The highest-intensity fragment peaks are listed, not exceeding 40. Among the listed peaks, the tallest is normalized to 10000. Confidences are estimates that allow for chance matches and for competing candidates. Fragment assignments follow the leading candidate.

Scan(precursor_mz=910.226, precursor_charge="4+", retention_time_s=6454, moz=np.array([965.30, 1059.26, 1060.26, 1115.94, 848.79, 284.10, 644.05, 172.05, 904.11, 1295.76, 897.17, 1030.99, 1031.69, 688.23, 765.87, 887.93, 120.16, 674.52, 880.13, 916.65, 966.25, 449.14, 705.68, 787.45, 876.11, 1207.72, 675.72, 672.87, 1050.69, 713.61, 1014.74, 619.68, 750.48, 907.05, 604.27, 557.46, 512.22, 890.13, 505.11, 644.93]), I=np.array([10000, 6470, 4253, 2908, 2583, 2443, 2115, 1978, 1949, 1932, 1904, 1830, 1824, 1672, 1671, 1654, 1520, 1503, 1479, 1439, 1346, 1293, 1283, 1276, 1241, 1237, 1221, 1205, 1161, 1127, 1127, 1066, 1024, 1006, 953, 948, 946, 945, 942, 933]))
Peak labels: 1207.72 (y11), 604.27 (y11++), 916.65 (y17++), 965.30 (y18++ +P), 644.05 (y18+++), 1030.99 (y19++ +M), 1059.26 (y20++ +G), 1115.94 (y21++ +L), 512.22 (b5), 1295.76 (b13), 904.11 (b18++), 887.93 (y16++ or y25+++), 120.16 (F immonium)
Leading candidate: IDPADGPPSQFLGILGMPGMTAYTGLLEIGRPQPK
Estimated probability: 90%
Modifications: none
Formula: C164H261N41O48S2
Stretches of unproven order: I1-D5, G6-G13, G19-T24, G25-K35

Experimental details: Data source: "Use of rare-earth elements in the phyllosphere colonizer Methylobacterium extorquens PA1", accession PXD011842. The biological source of the sample is Methylorubrum extorquens PA1. Sample conditions: strain: PA1; material: bacterial cells. Protein cleavage by trypsin. Run on Orbitrap Fusion, fragmented with HCD. Fragment m/z values are accurate only to about 0.5.